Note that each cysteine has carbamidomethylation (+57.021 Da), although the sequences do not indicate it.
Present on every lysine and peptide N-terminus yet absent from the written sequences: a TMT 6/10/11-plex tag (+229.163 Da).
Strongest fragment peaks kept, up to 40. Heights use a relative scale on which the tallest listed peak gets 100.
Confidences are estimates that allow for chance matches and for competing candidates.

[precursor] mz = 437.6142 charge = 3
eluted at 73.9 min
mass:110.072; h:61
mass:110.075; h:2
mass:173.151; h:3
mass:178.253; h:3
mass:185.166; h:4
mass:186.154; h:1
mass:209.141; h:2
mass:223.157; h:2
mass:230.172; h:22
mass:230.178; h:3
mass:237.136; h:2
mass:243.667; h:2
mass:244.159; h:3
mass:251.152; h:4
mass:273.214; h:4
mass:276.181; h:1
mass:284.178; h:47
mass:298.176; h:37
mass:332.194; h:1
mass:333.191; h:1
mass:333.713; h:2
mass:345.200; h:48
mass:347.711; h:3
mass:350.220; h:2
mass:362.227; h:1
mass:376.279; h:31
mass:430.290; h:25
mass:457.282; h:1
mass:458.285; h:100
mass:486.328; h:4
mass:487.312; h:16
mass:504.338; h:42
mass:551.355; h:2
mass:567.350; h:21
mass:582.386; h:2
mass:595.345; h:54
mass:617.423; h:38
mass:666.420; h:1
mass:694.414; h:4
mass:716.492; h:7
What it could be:
  DLHVLQK (confident)
Calculated mass: 1309.8124 Da | Precursor mass error: +6.4 ppm | Explained intensity: 87% | Cleavages seen: 6 of 6 | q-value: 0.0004 | Source protein: NMT1/THI5 like domain protein (Dhaf_4555, B8FWQ8) | Protein's organism: Desulfitobacterium hafniense | Measured neutral mass: 1309.821 Da | Residues whose order the peaks leave open: none
Peak assignments: 376.28 -> y1 | 504.34 -> y2 | 617.42 -> y3 | 716.49 -> y4 | 345.20 -> b1 | 458.29 -> b2 | 595.35 -> b3 | 298.18 -> b3^2 | 694.41 -> b4 | 347.71 -> b4^2 | 486.33 -> y2-18 | 487.31 -> y2-17 | 244.16 -> y2-17^2 | 430.29 -> a2 | 567.35 -> a3 | 666.42 -> a4 | 209.14 -> HV-28 internal | 223.16 -> LH-28 internal | 237.14 -> HV internal | 251.15 -> LH internal | 350.22 -> LHV internal | 110.07 -> immonium H | 230.17 -> intact tag

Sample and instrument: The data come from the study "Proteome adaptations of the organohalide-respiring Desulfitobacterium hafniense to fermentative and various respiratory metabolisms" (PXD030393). Species of origin: Desulfitobacterium hafniense DCB-2. Experimental condition: strain: DCB-2; material: cells; extract: OFF-Gel peptide fraction; fraction: 09. Protein cleavage by trypsin. Mass spectrometer: Orbitrap Fusion Lumos. Fragmentation method: HCD.